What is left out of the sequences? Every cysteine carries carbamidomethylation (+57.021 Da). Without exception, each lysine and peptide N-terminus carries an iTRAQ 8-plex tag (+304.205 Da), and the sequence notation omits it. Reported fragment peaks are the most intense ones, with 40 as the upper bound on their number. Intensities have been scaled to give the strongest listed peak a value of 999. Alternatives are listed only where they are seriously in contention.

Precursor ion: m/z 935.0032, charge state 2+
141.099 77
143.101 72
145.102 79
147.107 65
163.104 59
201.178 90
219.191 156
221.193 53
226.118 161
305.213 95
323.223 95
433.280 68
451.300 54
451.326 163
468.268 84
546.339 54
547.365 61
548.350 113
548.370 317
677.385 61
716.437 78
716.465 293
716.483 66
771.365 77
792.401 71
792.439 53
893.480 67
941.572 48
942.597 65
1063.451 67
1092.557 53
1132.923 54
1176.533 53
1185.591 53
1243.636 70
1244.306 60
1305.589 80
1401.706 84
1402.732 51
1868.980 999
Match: YGMDEYLEIK, probability 99%
Chemical formula: C71[13C]14H133N17[15N]2O25S | Theoretical neutral mass: 1867.9851 Da | Precursor error: +3.6 ppm | Share of listed intensity explained: 38% | Cleavages seen: 6 of 9 | Protein's organism: Arachis hypogaea
Identified fragments:
451.326	y1
1401.706	y9
468.268	b1
771.365	b4
1063.451	b6
1176.533	b7
1305.589	b8
547.365	y2-NH3
1868.980	parent

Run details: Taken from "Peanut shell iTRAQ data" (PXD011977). The sample was obtained from Arachis hypogaea. Sample details: run type: fraction series; material: shell; extract: high-pH reversed-phase peptide fraction; itraq channels: mixed treatment conditions. Protease: trypsin. Instrument | TripleTOF 5600.